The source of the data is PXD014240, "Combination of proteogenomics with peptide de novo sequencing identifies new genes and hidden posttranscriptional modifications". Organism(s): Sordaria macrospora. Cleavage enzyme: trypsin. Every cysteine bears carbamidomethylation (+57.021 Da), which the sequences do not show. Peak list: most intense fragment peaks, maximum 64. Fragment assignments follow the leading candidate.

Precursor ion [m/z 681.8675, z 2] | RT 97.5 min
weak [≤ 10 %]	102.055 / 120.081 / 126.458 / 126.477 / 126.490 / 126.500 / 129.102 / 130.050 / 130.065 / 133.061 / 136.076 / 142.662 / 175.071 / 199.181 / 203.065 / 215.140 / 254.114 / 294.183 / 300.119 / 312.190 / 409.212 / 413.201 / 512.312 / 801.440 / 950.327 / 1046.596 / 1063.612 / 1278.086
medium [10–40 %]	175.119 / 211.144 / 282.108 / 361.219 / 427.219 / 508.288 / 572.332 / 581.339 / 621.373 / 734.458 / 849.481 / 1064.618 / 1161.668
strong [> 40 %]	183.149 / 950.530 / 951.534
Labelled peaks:
y1: 175.119
y3: 361.219
y4: 508.288
y5: 621.373
y6: 734.458
y7: 849.481
y8: 950.530
y9: 1063.612
b2: 203.065
b3: 300.119
b4: 413.201
y9-NH3: 1046.596
b3-H2O: 282.108
a2: 175.071
internal PL-CO: 183.149
internal PL: 211.144
internal LT: 215.140
internal PLT-H2O: 294.183
internal PLT: 312.190
internal PLTD: 427.219
immonium F: 120.081
Peptide: DSPLTDLIFSVR
Confidence in the match: 0.99
PTMs: none
Formula: C61H99N15O20
Monoisotopic mass: 1361.7191 Da
Precursor error: +1.0 ppm
Bonds covered: 9 of 11
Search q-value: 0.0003
Species: Sordaria macrospora